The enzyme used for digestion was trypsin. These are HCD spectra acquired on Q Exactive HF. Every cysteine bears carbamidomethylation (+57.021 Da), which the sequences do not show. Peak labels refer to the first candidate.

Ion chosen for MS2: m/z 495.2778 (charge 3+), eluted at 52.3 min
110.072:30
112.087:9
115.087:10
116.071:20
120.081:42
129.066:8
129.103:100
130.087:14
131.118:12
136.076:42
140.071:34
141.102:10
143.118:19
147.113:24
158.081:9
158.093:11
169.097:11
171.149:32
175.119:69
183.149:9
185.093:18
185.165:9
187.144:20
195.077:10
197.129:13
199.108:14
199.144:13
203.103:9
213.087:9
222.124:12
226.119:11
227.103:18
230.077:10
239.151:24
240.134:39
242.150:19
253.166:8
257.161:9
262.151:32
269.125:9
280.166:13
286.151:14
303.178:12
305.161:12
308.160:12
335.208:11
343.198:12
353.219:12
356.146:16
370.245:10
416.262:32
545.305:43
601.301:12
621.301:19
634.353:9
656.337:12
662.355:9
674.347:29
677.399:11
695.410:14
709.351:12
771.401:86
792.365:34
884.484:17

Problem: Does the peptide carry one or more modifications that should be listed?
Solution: No.

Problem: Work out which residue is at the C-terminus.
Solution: Arginine [R].

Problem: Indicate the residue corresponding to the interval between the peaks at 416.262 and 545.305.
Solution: The difference is 129.043, which corresponds to glutamate (E), residue mass 129.043.

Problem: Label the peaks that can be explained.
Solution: {"175.119": "y1", "303.178": "y2", "416.262": "y3", "545.305": "y4", "674.347": "y5", "771.401": "y6", "884.484": "y7", "158.093": "y1-NH3", "286.151": "y2-NH3", "656.337": "y5-H2O", "213.087": "b2-H2O", "695.410": "b6-H2O", "203.103": "a2", "343.198": "int. TLQ", "356.146": "int. PEE", "370.245": "int. LQK", "112.087": "R-NH3 immonium"}

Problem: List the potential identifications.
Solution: ETLQKLPEEIQR, secure, 99%

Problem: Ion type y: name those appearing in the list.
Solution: y1, y2, y3, y4, y5, y6 and y7.